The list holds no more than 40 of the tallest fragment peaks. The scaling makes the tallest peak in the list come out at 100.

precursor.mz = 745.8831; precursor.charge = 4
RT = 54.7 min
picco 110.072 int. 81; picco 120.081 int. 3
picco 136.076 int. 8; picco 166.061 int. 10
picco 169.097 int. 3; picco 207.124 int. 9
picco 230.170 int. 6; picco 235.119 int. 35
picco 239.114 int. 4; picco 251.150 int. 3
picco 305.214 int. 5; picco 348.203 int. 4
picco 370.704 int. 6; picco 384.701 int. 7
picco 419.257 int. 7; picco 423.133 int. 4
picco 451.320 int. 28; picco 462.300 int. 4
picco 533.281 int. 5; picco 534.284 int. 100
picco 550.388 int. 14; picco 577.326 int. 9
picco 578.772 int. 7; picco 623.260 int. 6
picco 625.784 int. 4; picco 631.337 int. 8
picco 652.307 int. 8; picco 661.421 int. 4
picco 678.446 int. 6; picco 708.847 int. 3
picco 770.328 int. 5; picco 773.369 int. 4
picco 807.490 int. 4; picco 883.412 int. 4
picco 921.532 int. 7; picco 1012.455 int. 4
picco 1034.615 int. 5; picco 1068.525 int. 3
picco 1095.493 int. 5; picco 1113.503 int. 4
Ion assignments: 451.320 y1 +K[+304.2071] | 550.388 y2 +V | 678.446 y3 +Q | 807.490 y4 +E | 921.532 y5 +N | 1034.615 y6 +L | 419.257 b1 +[+304.2071]-N | 534.284 b2 +D | 631.337 b3 +P | 384.701 b4++ +H | 578.772 b7++ +LC[+57.0215]D | 652.307 b8++ +F | 708.847 b9++ +I | 773.369 b10++ +E | 661.421 y3-NH3 | 883.412 b12-H2O++ | 207.124 PH-CO internal | 235.119 PH internal | 239.114 TH internal | 251.150 HL internal | 348.203 PHL internal | 423.133 C[+57.0215]DF internal | 623.260 PHLC[+57.0215]D internal | 770.328 PHLC[+57.0215]DF internal | 110.072 immonium H | 120.081 immonium F | 136.076 immonium Y | 305.214 cleaved tag
Possible identities:
#1 [+304.2071]-NDPHLC[+57.0215]DFIETHYLNEQVK[+304.2071]	very strong
Chemical formula: C120[13C]14H204N30[15N]4O40S
Calculated monoisotopic mass: 2979.5046 Da
Share of listed intensity explained: 86%
Bonds covered: 14 of 18
Protein: Ferritin heavy chain (FTH1, P02794)
Residues: 126-144
Organism: Homo sapiens
Measured neutral mass: 2979.503 Da

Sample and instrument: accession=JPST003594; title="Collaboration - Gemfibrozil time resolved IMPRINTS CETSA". Biological source: Homo sapiens. PC3 cells treated with gemfibrozil or DMSO, heat-challenged at several temperatures, soluble proteins digested, TMT16 labelled and pooled per temperature, fractionated offline, analysed on a Q Exactive. Sample details: strain: PC3; fraction: 7. The proteins were cleaved with trypsin. Setup: Q Exactive, HCD.